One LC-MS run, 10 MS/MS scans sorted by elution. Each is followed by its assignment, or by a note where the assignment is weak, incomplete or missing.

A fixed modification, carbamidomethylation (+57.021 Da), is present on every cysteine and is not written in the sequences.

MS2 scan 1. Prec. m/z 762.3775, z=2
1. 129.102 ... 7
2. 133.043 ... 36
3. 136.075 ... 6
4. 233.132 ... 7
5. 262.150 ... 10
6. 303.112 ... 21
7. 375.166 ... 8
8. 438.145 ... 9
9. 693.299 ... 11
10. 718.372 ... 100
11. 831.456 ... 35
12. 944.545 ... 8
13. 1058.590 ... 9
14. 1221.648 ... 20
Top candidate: AACYNIIPSSTGAAK [90%]
Modifications: only the fixed ones
Cleavages seen: 5 of 14
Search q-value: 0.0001
Explained peaks: {"y8": 718.372, "immonium C(cam)": 133.043, "y9": 831.456, "b3": 303.112, "y12": 1221.648, "b6": 693.299, "y11": 1058.590, "int. CYN": 438.145, "y10": 944.545, "y1-H2O": 129.102, "immonium Y": 136.075}

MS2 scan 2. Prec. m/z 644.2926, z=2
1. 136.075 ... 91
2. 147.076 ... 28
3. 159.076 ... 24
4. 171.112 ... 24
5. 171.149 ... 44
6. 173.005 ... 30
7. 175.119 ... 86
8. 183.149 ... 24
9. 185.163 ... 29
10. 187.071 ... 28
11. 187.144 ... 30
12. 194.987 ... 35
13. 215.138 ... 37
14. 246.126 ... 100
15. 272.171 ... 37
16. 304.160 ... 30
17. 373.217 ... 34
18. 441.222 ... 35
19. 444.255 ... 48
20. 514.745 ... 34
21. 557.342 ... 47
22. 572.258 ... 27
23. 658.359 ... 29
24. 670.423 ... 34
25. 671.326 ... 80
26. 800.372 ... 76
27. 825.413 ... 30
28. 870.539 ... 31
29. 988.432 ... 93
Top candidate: ADLGMEVMHER [99%]
Modifications: none
Cleavages seen: 8 of 10
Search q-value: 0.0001
Explained peaks: {"y8": 988.432, "y1": 175.119, "y5": 671.326, "y6": 800.372, "y3": 441.222, "y2": 304.160, "b2": 187.071, "y4": 572.258, "a2": 159.076}
Likely also present: ECQSLILAPTR, 2+, precursor 644.34. Ions: y3 373.217, y4 444.255, y5 557.342, y6 670.423, y8 870.539

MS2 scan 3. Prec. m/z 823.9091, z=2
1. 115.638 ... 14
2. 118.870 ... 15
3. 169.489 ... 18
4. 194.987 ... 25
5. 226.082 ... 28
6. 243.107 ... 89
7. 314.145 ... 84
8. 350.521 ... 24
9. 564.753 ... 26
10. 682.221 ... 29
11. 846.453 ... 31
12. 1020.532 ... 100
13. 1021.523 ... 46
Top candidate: NQAAQNPTNTVFDVK [60%]
Explained peaks: {"y9": 1020.532, "b2": 243.107, "b3": 314.145, "b2-NH3": 226.082}

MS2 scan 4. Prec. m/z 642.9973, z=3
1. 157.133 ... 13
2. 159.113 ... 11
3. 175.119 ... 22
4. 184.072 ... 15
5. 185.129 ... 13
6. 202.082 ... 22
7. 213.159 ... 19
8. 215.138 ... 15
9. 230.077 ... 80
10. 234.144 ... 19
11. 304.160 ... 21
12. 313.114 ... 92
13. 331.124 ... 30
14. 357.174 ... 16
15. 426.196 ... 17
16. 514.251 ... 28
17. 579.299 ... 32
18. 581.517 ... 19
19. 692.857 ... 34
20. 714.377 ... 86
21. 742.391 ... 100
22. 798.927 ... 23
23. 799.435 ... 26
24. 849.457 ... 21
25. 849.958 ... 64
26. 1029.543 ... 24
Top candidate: NDTIVLDGAGEKPAIEER [90%]
Modifications: none
Cleavages seen: 7 of 17
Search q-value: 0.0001
Explained peaks: {"y14^2": 742.391, "b3-H2O": 313.114, "y6": 714.377, "b2": 230.077, "y13^2": 692.857, "b3": 331.124, "y15^2+i": 799.435, "y15^2": 798.927, "y1": 175.119, "a2": 202.082, "y16^2": 849.457, "y2": 304.160, "int. IV": 213.159, "b4-H2O": 426.196, "int. LDGA": 357.174, "int. TI": 215.138, "int. AI-CO": 157.133, "int. AI": 185.129}

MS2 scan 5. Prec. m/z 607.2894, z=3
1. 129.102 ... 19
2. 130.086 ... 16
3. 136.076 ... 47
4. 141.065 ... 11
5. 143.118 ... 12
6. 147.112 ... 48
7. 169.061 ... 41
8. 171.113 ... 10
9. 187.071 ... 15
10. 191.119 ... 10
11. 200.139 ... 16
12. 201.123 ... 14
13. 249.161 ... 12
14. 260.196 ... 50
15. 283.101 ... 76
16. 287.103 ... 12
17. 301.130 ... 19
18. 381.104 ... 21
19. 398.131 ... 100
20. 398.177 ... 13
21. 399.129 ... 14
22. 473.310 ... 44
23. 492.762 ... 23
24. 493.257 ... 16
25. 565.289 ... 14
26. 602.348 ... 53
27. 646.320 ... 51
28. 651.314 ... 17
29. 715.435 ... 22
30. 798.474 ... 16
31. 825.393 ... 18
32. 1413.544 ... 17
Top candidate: EGNDLYHEM[Oxidation]IEGGVIK [90%]
Modifications: oxidation on M9
Cleavages seen: 7 of 15
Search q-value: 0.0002
Explained peaks: {"b4-H2O": 398.131, "b3-H2O": 283.101, "y6": 602.348, "y11^2": 646.320, "y2": 260.196, "y1": 147.112, "immonium Y": 136.076, "y5": 473.310, "b2-H2O": 169.061, "y7": 715.435, "int. YH": 301.130, "y1-H2O": 129.102, "y1-NH3": 130.086, "y8-CH4SO": 798.474, "b2": 187.071}

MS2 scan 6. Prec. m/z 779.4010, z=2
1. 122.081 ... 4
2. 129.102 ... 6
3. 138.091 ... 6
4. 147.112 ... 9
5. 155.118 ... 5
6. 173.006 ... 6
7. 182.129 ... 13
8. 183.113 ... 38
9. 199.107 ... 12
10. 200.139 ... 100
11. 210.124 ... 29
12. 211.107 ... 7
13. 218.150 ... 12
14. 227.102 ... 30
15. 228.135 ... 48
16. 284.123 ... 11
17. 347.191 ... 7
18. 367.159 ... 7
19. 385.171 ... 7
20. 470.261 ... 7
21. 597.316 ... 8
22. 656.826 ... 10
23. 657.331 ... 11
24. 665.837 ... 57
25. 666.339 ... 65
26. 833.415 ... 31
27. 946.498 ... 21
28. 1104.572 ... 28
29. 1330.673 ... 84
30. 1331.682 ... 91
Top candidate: QVPEGTIVCNIEAK [99%]
Modifications: only the fixed ones
Cleavages seen: 7 of 13
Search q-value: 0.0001
Explained peaks: {"a2": 200.139, "y12+i": 1331.682, "y12": 1330.673, "y12^2+i": 666.339, "y12^2": 665.837, "b2": 228.135, "y7": 833.415, "int. PE": 227.102, "b2-H2O": 210.124, "y10": 1104.572, "y8": 946.498, "y2": 218.150, "int. PE-CO": 199.107, "int. PEG": 284.123, "y12-NH3^2": 657.331, "y12-H2O^2": 656.826, "y1": 147.112, "int. PEGT": 385.171, "y3": 347.191, "b2-NH3": 211.107, "y1-H2O": 129.102}

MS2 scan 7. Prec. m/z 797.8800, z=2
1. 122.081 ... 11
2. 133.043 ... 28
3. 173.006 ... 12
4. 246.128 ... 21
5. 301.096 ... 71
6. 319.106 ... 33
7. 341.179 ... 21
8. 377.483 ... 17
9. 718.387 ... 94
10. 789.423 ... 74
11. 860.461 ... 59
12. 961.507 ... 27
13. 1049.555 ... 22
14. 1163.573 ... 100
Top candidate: ASCIDSTAAPEAVFR [90%]
Modifications: only the fixed ones
Cleavages seen: 6 of 14
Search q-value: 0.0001
Explained peaks: {"y11": 1163.573, "y6": 718.387, "y7": 789.423, "b3-H2O": 301.096, "y8": 860.461, "b3": 319.106, "immonium C(cam)": 133.043, "y9": 961.507, "int. TAAP": 341.179}

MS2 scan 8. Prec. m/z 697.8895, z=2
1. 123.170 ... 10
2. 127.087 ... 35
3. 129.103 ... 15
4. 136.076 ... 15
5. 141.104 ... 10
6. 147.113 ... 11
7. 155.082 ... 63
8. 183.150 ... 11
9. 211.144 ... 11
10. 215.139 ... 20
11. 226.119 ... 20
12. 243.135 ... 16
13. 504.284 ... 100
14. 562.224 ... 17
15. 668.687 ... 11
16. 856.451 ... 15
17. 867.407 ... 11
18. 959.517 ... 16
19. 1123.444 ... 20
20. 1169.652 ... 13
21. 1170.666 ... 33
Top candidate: GPAPLNLEVPPYK [90%]
Modifications: none
Cleavages seen: 5 of 12
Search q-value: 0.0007
Explained peaks: {"y4": 504.284, "b2": 155.082, "a2": 127.087, "b3": 226.119, "int. LE-CO": 215.139, "y8": 959.517, "int. LE": 243.135, "y1-H2O": 129.103, "immonium Y": 136.076, "y10": 1169.652, "int. PL": 211.144, "int. PL-CO": 183.150, "y1": 147.113}

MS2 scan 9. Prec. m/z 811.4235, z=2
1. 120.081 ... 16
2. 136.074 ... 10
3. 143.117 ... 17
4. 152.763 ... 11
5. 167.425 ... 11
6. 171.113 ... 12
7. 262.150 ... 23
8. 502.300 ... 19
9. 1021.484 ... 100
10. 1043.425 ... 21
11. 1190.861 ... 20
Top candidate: VALFAVPGAFTPGCSK [60%]
Explained peaks: {"y10": 1021.484, "b5": 502.300, "a2": 143.117, "immonium F": 120.081, "b2": 171.113}

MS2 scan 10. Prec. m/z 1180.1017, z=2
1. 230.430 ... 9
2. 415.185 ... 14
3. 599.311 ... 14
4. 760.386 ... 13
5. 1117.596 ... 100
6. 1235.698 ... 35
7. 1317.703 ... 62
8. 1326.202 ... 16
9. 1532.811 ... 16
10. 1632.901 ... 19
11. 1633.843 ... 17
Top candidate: ELDGLAQTDVSLPFITADATGPK [60%]
Explained peaks: {"y11": 1117.596, "y13": 1317.703, "b6": 599.311, "b4": 415.185, "y8": 760.386}

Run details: Sample details: organism: Thalassiosira pseudonana; strain: CCMP1335; material: whole cells; treatment: zinc added (no cobalt); time: log phase; medium: EDTA-buffered trace metal seawater medium. The peptides result from digestion with trypsin. Source instrument: Q Exactive.